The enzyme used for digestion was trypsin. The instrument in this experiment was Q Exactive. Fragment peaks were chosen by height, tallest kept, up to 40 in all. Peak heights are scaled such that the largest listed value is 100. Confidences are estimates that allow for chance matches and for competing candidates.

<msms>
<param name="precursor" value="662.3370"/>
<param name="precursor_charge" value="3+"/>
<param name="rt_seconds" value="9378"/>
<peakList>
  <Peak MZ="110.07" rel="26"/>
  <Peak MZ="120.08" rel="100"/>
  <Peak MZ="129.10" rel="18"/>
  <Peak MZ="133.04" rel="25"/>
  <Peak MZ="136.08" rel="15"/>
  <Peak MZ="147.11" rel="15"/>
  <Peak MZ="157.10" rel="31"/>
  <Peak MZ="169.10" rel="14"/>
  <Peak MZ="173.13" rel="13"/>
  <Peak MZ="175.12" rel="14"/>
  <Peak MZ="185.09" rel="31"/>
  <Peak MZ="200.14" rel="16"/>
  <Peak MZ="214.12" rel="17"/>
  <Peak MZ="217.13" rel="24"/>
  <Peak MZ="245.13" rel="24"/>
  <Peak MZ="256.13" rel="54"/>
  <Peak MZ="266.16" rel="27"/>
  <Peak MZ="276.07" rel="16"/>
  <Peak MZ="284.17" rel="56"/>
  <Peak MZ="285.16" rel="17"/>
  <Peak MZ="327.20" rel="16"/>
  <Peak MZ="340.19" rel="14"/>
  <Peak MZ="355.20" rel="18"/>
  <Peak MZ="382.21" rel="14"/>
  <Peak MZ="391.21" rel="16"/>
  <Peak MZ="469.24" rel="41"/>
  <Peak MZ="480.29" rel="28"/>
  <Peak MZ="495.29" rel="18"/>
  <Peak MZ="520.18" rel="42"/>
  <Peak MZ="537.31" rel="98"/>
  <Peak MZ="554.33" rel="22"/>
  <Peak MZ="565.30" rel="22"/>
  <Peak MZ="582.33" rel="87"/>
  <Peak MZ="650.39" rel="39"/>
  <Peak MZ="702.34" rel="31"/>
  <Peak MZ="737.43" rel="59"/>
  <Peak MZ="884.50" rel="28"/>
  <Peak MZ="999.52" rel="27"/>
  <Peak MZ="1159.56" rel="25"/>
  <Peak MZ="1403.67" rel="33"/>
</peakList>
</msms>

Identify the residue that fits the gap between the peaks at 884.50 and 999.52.
The residue matching the gap of 115.02 is aspartate (D), residue mass 115.03.

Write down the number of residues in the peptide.
Residue count: 18.

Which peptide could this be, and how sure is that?
SPAVNIPFC(+57.02)DFSIGPVHK (0.99)

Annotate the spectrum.
imm F 120.08
y5 537.31
b6 582.33
y7 737.43
y2 284.17
b3 256.13
int(PFC(+57.02)D) 520.18
b5 469.24
y6 650.39
y12 1403.67
a2 157.10
b2 185.09
y12++ 702.34
y8 884.50
y4 480.29
y2-H2O 266.16
y9 999.52
imm H 110.07
imm C(cam) 133.04
y10 1159.56
int(PF) 245.13
int(PF-CO) 217.13
a6 554.33
b6-NH3 565.30
y1-H2O 129.10
b4 355.20
int(PAVNI) 495.29
int(VN) 214.12
int(AVN) 285.16
int(GPVH) 391.21
int(C(+57.02)D) 276.07
a4 327.20
y1 147.11
int(PAVN) 382.21
int(PA) 169.10

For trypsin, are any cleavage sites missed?
None.

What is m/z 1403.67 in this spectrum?
mz=1403.67; ion=y12; description=the last 12 residues (PFCDFSIGPVHK), charge 1+

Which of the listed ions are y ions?
y1, y2, y4, y5, y6, y7, y8, y9, y10 and y12.